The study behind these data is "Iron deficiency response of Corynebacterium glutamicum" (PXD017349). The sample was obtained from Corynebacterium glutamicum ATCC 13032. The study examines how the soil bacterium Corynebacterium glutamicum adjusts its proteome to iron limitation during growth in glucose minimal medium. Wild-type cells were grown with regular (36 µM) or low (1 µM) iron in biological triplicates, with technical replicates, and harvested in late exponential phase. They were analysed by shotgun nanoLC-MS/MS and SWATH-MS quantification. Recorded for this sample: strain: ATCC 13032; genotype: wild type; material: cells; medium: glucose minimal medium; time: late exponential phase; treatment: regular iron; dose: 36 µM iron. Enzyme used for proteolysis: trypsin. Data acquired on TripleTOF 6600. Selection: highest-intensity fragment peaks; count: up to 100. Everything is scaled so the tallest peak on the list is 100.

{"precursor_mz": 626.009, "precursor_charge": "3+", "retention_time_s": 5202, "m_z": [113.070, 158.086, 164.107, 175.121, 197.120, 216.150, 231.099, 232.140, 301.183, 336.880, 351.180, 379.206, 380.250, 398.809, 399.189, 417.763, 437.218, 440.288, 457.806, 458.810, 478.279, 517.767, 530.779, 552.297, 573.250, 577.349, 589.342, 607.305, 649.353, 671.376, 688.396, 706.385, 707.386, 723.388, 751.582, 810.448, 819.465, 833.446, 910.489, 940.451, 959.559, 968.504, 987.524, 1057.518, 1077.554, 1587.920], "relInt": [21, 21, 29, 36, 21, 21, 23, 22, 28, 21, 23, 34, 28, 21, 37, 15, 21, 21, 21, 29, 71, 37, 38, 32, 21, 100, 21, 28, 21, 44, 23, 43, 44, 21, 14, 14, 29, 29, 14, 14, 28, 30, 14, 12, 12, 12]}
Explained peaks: 175.121 (y1), 232.140 (y2), 379.206 (y3), 478.279 (y4), 577.349 (y5), 706.385 (y6), 819.465 (y7), 671.376 (b7), 987.524 (y9-H2O), 968.504 (b10-H2O)
Best candidate: AKATIGEISDALEVVFGR
Reliability: 90%
Modified residues: none
Chemical formula: C83H138N22O27
Calculated mass: 1875.0102 Da
Intensity explained: 33%
Bond coverage: 8 of 17
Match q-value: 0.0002
Precursor neutral mass: 1875.005 Da